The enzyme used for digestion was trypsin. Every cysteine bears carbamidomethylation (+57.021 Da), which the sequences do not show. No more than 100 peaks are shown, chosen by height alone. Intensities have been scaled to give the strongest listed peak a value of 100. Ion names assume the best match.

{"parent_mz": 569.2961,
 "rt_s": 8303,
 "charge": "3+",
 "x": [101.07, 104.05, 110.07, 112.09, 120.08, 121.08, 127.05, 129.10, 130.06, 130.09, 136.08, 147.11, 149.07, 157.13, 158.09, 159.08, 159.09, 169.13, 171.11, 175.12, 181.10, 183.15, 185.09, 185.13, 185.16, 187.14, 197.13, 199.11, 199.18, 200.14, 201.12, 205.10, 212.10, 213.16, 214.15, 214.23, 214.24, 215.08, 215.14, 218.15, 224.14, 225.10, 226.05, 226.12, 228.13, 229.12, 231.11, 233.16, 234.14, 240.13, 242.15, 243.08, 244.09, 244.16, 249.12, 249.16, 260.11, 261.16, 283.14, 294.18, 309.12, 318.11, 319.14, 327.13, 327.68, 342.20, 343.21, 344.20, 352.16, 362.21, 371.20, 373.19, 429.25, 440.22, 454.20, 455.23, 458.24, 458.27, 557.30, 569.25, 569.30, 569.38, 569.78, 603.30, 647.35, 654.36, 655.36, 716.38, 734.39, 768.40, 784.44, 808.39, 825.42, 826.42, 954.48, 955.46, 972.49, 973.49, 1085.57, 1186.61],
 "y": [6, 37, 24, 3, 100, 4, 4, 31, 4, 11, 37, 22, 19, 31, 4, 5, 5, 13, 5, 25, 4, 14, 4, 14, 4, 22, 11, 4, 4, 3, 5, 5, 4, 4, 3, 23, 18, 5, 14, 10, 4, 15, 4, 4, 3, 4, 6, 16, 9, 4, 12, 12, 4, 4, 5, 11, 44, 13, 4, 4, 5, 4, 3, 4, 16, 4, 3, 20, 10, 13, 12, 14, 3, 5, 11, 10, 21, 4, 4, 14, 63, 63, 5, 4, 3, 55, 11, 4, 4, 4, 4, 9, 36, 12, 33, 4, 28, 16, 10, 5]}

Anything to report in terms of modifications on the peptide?
No, nothing to report.

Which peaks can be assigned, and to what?
101.07 (immonium Q) | 104.05 (immonium M) | 110.07 (immonium H) | 120.08 (immonium F) | 121.08 (immonium F 13C) | 129.10 (y(1)-H2O) | 130.09 (y(1)-NH3) | 147.11 (y(1)) | 169.13 (PV-CO internal) | 187.14 (TI-CO internal) | 197.13 (PV internal) | 205.10 (FG internal) | 212.10 (NP internal) | 214.15 (QL-CO internal) | 215.14 (TI internal) | 225.10 (SH internal) | 231.11 (FT-H2O internal) | 233.16 (LF-CO internal) | 234.14 (y(2)) | 242.15 (QL internal) | 243.08 (b(2)-NH3) | 249.12 (FT internal) | 260.11 (b(2)) | 261.16 (LF internal) | 319.14 (FGN internal) | 327.68 (y(6)++) | 344.20 (LFT-H2O internal) | 362.21 (LFT internal) | 371.20 (y(3)) | 373.19 (b(3)) | 440.22 (y(4)-H2O) | 458.24 (y(4)) | 557.30 (y(5)) | 603.30 (b(5)-H2O) | 654.36 (y(6)) | 655.36 (y(6) 13C) | 716.38 (b(6)-H2O) | 734.39 (b(6)) | 768.40 (y(7)) | 808.39 (y(8)-NH3) | 825.42 (y(8)) | 826.42 (y(8) 13C) | 954.48 (y(9)-H2O) | 955.46 (y(9)-NH3) | 972.49 (y(9)) | 973.49 (y(9) 13C) | 1085.57 (y(10)) | 1186.61 (y(11))

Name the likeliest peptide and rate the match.
MQLFTIFGNPVSHSK [very strong, 99%]

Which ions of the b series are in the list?
b2, b3 and b6.

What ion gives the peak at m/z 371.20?
The signal at m/z 371.20 is annotated y(3): the last 3 residues (HSK), charge 1+.

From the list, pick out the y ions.
y1, y2, y3, y4, y5, y6, y7, y8, y9, y10 and y11.

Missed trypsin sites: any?
There are none.